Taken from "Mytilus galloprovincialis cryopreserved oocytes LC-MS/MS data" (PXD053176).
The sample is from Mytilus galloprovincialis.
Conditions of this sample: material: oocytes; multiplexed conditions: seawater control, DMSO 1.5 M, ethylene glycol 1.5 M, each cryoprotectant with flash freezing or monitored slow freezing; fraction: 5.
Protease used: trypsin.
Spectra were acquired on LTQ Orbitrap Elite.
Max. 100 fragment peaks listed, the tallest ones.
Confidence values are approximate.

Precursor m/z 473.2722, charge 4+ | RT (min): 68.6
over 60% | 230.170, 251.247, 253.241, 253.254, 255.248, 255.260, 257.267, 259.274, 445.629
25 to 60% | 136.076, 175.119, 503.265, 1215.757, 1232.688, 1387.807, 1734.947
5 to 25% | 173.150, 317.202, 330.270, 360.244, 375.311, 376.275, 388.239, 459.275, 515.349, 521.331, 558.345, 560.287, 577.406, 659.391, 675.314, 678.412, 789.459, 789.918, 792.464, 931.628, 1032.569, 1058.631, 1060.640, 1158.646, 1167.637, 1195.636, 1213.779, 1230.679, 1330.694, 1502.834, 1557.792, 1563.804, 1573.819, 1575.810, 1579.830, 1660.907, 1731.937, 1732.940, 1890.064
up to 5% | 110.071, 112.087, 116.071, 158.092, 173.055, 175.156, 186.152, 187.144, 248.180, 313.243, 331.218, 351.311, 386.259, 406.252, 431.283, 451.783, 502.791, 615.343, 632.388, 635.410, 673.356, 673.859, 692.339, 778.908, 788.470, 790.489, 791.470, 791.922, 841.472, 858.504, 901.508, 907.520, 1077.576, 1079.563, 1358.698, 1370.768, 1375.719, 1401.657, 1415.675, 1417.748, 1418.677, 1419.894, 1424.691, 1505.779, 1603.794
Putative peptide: [+229.1629]-SAN[+0.9840]GDK[+229.1629]YYK[+229.1629]R
Probability: 99%
Modifications: a TMT 6/10/11-plex tag on the N-terminus, deamidation on N3, a TMT 6/10/11-plex tag on K6 and a TMT 6/10/11-plex tag on K9; Elemental formula: C76[13C]12H139N18[15N]3O24; Precursor mass error: -1.0 ppm; Share of listed intensity explained: 29%; Protein match: Vitellogenin (MGAL_10B083961, A0A8B6F3S5); Protein positions: 407-416; Organism: Mytilus galloprovincialis; Neutral mass: 1889.060 Da
What each peak is:
m/z 230.170: intact tag
m/z 175.119: y1
m/z 503.265: b3
m/z 136.076: imm Y
m/z 1387.807: y7
m/z 1215.757: y5
m/z 675.314: b5
m/z 1032.569: b6
m/z 317.202: b1
m/z 388.239: b2
m/z 1890.064: p
m/z 678.412: y3-NH3
m/z 515.349: y2-NH3
m/z 560.287: b4
m/z 1167.637: a7
m/z 1195.636: b7
m/z 360.244: a2
m/z 1330.694: a8
m/z 1502.834: y8
m/z 858.504: y4
m/z 158.092: y1-NH3
m/z 112.087: imm R-NH3
m/z 841.472: y4-NH3
m/z 1358.698: b8